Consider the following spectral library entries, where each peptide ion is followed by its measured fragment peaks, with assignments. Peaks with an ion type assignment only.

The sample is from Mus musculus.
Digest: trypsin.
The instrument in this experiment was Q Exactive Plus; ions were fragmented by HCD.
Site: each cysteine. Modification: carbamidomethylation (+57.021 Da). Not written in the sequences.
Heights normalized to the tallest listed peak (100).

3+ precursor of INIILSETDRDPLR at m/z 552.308
'173.128' '4' (int LS-CO)
'175.118' '34' (y1+)
'183.112' '13' (int LS-H2O)
'199.180' '14' (int II-CO)
'200.139' '14' (a2+)
'201.121' '4' (int LS)
'211.107' '12' (b2-NH3+)
'227.175' '9' (int II)
'228.133' '59' (b2+)
'328.695' '12' (y5++)
'341.218' '13' (b3+)
'385.254' '100' (y3+)
'544.769' '12' (y9++)
'601.311' '43' (y10++)
'649.335' '5' (y11-NH3++)
'656.385' '4' (y5+)
'657.852' '42' (y11++)
'714.395' '37' (y12++)
'762.415' '5' (y13-H2O++)
'762.900' '4' (y13-NH3++)
'771.415' '28' (y6+)
'1071.499' '7' (y9-NH3+)
'1184.592' '4' (y10-NH3+)
Confidence: 0.99

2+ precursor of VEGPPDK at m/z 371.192
'70.066' '33' (imm P)
'72.081' '100' (imm V)
'84.045' '6' (imm E-H2O)
'84.081' '17' (imm K-NH3)
'102.055' '10' (imm E)
'129.102' '13' (y1-H2O+)
'130.086' '4' (y1-NH3+)
'147.113' '7' (y1+)
'201.123' '39' (a2+)
'211.107' '4' (b2-H2O+)
'228.626' '2' (y4++)
'229.118' '13' (b2+)
'252.134' '2' (int GPP)
'262.141' '2' (y2+)
'310.140' '3' (int PPD)
'359.192' '9' (y3+)
'367.161' '4' (int GPPD)
'438.236' '2' (y4-H2O+)
'456.245' '11' (y4+)
'495.257' '2' (y5-H2O+)
'513.266' '33' (y5+)
'624.298' '7' (y6-H2O+)
'642.308' '11' (y6+)
Confidence: 0.99

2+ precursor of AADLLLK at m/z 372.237
'84.081' '16' (imm K-NH3)
'86.097' '100' (imm L/I)
'115.087' '18' (a2+)
'129.102' '19' (y1-H2O+)
'130.086' '9' (y1-NH3+)
'143.081' '7' (b2+)
'147.112' '20' (y1+)
'260.196' '8' (y2+)
'300.154' '2' (int ADL)
'342.202' '6' (int DLL)
'486.364' '3' (y4+)
'601.390' '5' (y5+)
'672.425' '3' (y6+)
Confidence: 0.98

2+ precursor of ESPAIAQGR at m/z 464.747
'70.066' '100' (imm P)
'84.045' '35' (imm E-H2O)
'86.097' '74' (imm L/I)
'101.071' '29' (imm Q)
'102.055' '13' (a1+)
'175.119' '24' (y1+)
'189.087' '10' (a2+)
'296.122' '16' (b3-H2O+)
'356.708' '34' (y7++)
'360.198' '10' (y3+)
'367.161' '11' (b4-H2O+)
'431.235' '57' (y4+)
'544.319' '38' (y5+)
'615.357' '29' (y6+)
'712.410' '21' (y7+)
Confidence: 0.99

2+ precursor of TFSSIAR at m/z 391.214
'60.045' '6' (imm S)
'74.061' '19' (a1+)
'86.097' '56' (imm L/I)
'112.087' '3' (imm R-NH3)
'120.081' '31' (imm F)
'157.133' '6' (int IA-CO)
'158.093' '4' (y1-NH3+)
'173.129' '5' (int SI-CO)
'175.119' '20' (y1+)
'185.128' '2' (int IA)
'201.123' '5' (int SI)
'221.128' '100' (a2+)
'229.130' '6' (y2-NH3+)
'246.156' '4' (y2+)
'249.123' '8' (b2+)
'270.145' '3' (int SSI-H2O)
'288.156' '3' (int SSI)
'342.214' '3' (y3-NH3+)
'359.240' '4' (y3+)
'446.271' '14' (y4+)
'515.292' '4' (y5-H2O+)
'516.281' '2' (y5-NH3+)
'533.304' '79' (y5+)
'680.371' '5' (y6+)
Confidence: 0.99